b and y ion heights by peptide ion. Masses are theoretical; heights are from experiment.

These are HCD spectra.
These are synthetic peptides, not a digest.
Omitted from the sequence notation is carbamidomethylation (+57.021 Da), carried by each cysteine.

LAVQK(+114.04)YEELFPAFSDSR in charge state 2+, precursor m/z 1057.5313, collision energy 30
175.119;30 y1
185.128;110 b2
262.151;240 y2
284.197;60 b3
377.178;30 y3
412.255;50 b4
464.210;130 y4
611.278;80 y5
654.393;120 b5
682.315;60 y6
779.368;999 y7
817.457;70 b6
851.907;20 y13 2+
915.936;30 y14 2+
926.437;430 y8
946.499;30 b7
965.471;20 y15 2+
1000.989;60 y16 2+
1039.521;220 y9
1075.542;40 b8
1168.563;190 y10
1188.626;50 b9
1297.606;240 y11
1335.694;70 b10
1460.669;270 y12
1702.807;60 y13
1830.866;10 y14

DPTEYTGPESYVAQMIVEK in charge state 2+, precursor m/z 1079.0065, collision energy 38
147.113;356 y1
213.087;694 b2
276.155;322 y2
314.135;999 b3
375.224;542 y3
443.177;898 b4
488.308;322 y4
606.241;372 b5
619.348;288 y5
707.288;169 b6
747.407;254 y6
764.310;68 b7
818.444;593 y7
917.512;237 y8
1080.576;51 y9
1167.608;135 y10
1393.703;135 y12
1450.725;237 y13
1551.772;51 y14

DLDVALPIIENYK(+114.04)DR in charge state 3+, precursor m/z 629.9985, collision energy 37
175.119;140 y1
229.118;380 b2
290.146;40 y2
344.145;390 b3
443.214;50 b4
514.251;80 b5
526.262;20 y7 2+
532.284;90 y3
627.335;40 b6
631.330;290 y9 2+
687.872;20 y10 2+
695.347;150 y4
809.390;360 y5
938.433;599 y6
1051.517;859 y7
1164.601;220 y8
1261.654;999 y9
1374.738;30 y10

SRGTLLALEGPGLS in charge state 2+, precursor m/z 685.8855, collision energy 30
219.134;130 y2
350.211;30 b7 2+
373.208;589 y4
402.210;20 b4
406.753;70 b8 2+
430.230;490 y5
471.274;80 b9 2+
499.785;120 b10 2+
515.294;120 b5
548.311;60 b11 2+
559.272;110 y6
576.822;190 b12 2+
628.378;360 b6
633.364;50 b13 2+
672.356;70 y7
699.415;509 b7
743.393;30 y8
812.499;579 b8
856.477;20 y9
941.541;999 b9
998.563;759 b10
1152.637;569 b12

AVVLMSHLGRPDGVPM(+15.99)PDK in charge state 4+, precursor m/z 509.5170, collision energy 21
171.113;131 b2
270.181;20 b3
302.144;10 y5 2+
507.921;10 y14 3+
551.601;50 y15 3+
589.296;172 y16 3+
592.790;10 y11 2+
603.281;10 y5
622.318;999 y17 3+
655.341;40 y18 3+
667.356;10 b13 2+
716.890;20 b14 2+
761.378;10 y14 2+
826.898;20 y15 2+

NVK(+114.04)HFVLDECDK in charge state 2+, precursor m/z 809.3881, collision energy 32
147.113;290 y1
214.119;110 b2
262.140;270 y2
422.170;300 y3
456.257;569 b3
551.213;340 y4
593.315;290 b4
666.240;430 y5
702.832;909 y10 2+
740.384;190 b5
752.367;340 y11 2+
779.324;609 y6
839.452;310 b6
878.392;579 y7
952.536;140 b7
1025.461;889 y8
1067.563;290 b8
1162.520;999 y9
1196.606;170 b9
1404.658;330 y10

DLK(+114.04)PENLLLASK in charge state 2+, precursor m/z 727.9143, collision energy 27
147.113;20 y1
229.118;20 b2
234.145;30 y2
305.182;40 y3
418.266;40 y4
471.256;629 b3
492.790;10 y9 2+
531.350;10 y5
613.859;330 y10 2+
670.401;30 y11 2+
758.477;10 y7
887.520;10 y8
984.572;999 y9
1037.563;10 b8
1150.647;10 b9
1226.710;20 y10

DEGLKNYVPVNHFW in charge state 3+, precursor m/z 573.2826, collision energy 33
205.097;440 y1
245.077;300 b2
302.098;230 b3
329.164;10 b6 2+
352.166;90 y2
400.198;549 y6 2+
410.695;60 b7 2+
415.182;150 b4
489.224;200 y3
543.277;90 b5
603.267;170 y4
657.320;410 b6
702.336;80 y5
737.385;10 y12 2+
799.389;999 y6
820.384;879 b7
919.452;40 b8

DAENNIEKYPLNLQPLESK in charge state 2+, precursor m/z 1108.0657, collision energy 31
147.113;20 y1
187.071;50 b2
234.145;170 y2
316.114;50 b3
363.187;110 y3
430.157;60 b4
476.271;40 y4
544.200;230 b5
573.324;999 y5
587.772;20 b10 2+
657.284;230 b6
701.383;70 y6
757.878;40 b13 2+
786.326;70 b7
814.467;50 y7
821.907;20 b14 2+
836.469;20 y14 2+
914.421;50 b8
928.510;90 y8
950.512;60 y16 2+
1015.034;40 y17 2+
1050.552;80 y18 2+
1077.485;450 b9
1138.647;559 y10
1287.622;90 b11
1301.710;250 y11
1401.664;30 b12
1429.805;160 y12
1514.749;70 b13
1558.848;180 y13
1642.807;160 b14
1671.932;40 y14

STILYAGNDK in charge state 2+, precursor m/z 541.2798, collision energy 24
189.087;220 b2
262.140;20 y2
302.171;320 b3
376.183;20 y3
390.698;10 y7 2+
415.255;150 b4
433.204;160 y4
447.240;120 y8 2+
497.764;10 y9 2+
504.241;320 y5
578.318;30 b5
649.356;10 b6
667.305;999 y6
780.389;769 y7
893.473;340 y8

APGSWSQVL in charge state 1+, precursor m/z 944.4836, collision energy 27
132.102;20 y1
169.097;50 b2
226.119;20 b3
231.170;30 y2
313.151;100 b4
359.229;30 y3
446.261;30 y4
499.230;350 b5
586.262;180 b6
632.340;50 y5
714.321;639 b7
719.372;10 y6
776.394;10 y7
813.389;999 b8
873.446;280 y8

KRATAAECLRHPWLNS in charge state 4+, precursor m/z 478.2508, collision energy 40
106.050;340 y1
153.101;20 b4 3+
220.093;160 y2
264.666;10 b5 2+
285.203;30 b2
333.177;20 y3
356.240;20 b3
364.706;60 b7 2+
386.545;60 b10 3+
432.231;180 b11 3+
444.721;30 b8 2+
457.288;20 b4
464.582;40 b12 3+
501.263;30 b9 2+
526.609;80 b13 3+
528.325;70 b5
564.303;50 b14 3+
579.314;999 b10 2+
599.362;70 b6
647.844;939 b11 2+
728.405;80 b7
789.410;60 b13 2+
1001.520;40 b9
1157.621;20 b10

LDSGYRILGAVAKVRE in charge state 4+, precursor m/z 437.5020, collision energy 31
148.060;40 y1
229.118;110 b2
266.166;40 y4 2+
301.685;170 y5 2+
304.162;30 y2
346.672;20 b6 2+
351.219;120 y6 2+
386.737;60 y7 2+
403.230;220 y3
415.248;70 y8 2+
458.945;10 y12 3+
471.790;30 y9 2+
477.953;80 y13 3+
506.963;699 y14 3+
528.332;20 y10 2+
531.325;320 y4
545.306;999 y15 3+
602.362;679 y5
606.383;30 y11 2+
687.914;50 y12 2+
692.336;60 b6
701.430;140 y6
716.425;230 y13 2+
759.941;30 y14 2+
772.468;20 y7
805.420;30 b7
829.489;130 y8
918.504;30 b8
942.573;20 y9
1046.563;10 b10